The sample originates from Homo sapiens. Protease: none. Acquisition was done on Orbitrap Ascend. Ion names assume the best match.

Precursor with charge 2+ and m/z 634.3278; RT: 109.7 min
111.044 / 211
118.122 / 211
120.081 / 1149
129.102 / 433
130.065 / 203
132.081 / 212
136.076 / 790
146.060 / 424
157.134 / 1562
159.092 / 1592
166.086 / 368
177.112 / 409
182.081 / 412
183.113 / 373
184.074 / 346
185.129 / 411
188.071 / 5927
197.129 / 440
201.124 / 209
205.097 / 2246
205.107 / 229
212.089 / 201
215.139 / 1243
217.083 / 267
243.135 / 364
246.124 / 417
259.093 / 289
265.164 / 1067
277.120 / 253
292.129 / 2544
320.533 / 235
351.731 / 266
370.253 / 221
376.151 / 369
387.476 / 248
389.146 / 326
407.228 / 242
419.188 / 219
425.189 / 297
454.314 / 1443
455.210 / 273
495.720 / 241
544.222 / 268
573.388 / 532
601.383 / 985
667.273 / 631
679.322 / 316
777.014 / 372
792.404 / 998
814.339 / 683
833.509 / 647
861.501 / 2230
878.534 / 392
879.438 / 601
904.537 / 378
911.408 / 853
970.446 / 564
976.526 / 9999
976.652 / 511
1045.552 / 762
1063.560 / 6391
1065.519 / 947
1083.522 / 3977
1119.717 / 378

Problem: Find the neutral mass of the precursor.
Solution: Multiplying (m/z − 1.00728) by 2 gives a neutral mass of 1266.641 Da.

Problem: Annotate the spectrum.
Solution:
205.097	y(1)
292.129	y(2)
667.273	y(5)
814.339	y(6)
970.446	y(7)
1083.522	y(8)
185.129	b(2)
454.314	b(4)
601.383	b(5)
861.501	b(7)
976.526	b(8)
1063.560	b(9)
389.146	y(3)-H2O
1065.519	y(8)-H2O
1045.552	b(9)-H2O
157.134	a(2)
573.388	a(5)
833.509	a(7)
376.151	PYD internal
120.081	imm(F)
136.076	imm(Y)
159.092	imm(W)

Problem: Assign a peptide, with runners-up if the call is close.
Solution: AILRFPYDSW
Confidence in the match: confident
Could also be: nothing close

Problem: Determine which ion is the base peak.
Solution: m/z: 976.526 | Ion: b(8) | Description: the first 8 residues (AILRFPYD), charge 1+

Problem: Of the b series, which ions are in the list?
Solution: b2, b4, b5, b7, b8 and b9.